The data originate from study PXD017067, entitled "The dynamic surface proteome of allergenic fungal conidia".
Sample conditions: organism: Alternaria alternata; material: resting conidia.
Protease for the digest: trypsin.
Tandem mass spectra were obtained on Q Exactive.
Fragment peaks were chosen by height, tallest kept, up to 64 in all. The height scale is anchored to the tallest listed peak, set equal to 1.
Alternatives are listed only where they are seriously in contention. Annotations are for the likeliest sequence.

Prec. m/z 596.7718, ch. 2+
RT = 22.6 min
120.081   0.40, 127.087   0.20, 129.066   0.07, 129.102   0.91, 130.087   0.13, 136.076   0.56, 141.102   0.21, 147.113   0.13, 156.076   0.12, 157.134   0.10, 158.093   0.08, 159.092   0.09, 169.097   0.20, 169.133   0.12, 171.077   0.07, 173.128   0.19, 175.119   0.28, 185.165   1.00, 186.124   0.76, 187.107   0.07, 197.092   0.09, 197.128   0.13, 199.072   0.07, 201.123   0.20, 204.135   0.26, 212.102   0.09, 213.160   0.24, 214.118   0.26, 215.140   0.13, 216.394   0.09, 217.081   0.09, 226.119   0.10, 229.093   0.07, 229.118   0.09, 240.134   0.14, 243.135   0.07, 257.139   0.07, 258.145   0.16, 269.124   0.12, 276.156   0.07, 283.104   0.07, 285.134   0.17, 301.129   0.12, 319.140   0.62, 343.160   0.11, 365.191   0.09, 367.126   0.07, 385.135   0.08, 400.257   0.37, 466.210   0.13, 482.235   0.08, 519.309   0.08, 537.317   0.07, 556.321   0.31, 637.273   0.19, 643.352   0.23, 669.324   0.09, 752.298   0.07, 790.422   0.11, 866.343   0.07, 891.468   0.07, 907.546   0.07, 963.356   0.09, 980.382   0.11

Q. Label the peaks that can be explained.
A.
  319.140 y2 +HY
  466.210 y3 +F
  637.273 y5 +GN
  752.298 y6 +D
  866.343 y7 +N
  980.382 y8 +N
  213.160 b2 +IV
  301.129 y2-H2O
  963.356 y8-NH3
  185.165 a2
  120.081 imm. F
  136.076 imm. Y

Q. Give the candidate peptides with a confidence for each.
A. IVNNDGNFHY
Match confidence: very high, 99%

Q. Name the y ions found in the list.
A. y2, y3, y5, y6, y7 and y8.

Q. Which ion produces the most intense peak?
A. The annotation at m/z 185.165 is a2, which stands for the first 2 residues (IV), charge 1+, minus CO.

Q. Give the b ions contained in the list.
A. b2.

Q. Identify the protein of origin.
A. Cyanovirin-N domain-containing protein (AA0117_g3940, A0A4Q4NM24, Alternaria alternata), residues 96 to 105.